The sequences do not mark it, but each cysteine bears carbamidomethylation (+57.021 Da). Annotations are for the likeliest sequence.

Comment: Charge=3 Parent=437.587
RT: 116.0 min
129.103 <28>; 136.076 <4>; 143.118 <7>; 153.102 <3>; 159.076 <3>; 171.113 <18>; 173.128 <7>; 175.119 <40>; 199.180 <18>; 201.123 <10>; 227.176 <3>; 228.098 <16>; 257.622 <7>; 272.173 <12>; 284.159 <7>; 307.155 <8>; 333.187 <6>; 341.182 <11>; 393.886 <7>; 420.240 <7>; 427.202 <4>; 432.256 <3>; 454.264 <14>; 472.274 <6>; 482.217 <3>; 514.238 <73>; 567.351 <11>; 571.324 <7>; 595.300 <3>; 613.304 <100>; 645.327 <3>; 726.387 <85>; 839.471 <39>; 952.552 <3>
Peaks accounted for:
a2: 143.118
b2-H2O: 153.102
internal-GT: 159.076
b2: 171.113
internal-SL-CO: 173.128
y1: 175.119
internal-LL-CO: 199.180
internal-SL: 201.123
internal-LL: 227.176
y4++: 257.622
y5++: 307.155
b4-H2O: 341.182
y7++: 420.240
y3: 427.202
b5-H2O: 454.264
b5: 472.274
y4: 514.238
b6-H2O: 567.351
y5: 613.304
y6: 726.387
y7: 839.471
y8: 952.552
Match: LGTSLLIVSHDR [high]
Share of listed intensity explained: 83%
Bonds covered: 8 of 11
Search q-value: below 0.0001
Source protein: Lipopolysaccharide ABC export system, ATP-binding protein (PP_1779, Q88LZ7)
Protein positions: 193-204
Protein's organism: Pseudomonas putida
Measured neutral mass: 1309.739 Da
Stretches of unproven order: L1-G2, T3-S4, H10-D11

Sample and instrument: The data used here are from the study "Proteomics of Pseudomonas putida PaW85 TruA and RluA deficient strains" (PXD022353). Sample source (organism): Pseudomonas putida KT2440. Experimental condition: strain: PaW85 (KT2440 isogenic); material: whole cells; genotype: truA deletion; medium: M9 glucose + casamino acids; time: mid-log phase. Digested with trypsin. These spectra were measured on LTQ Orbitrap XL.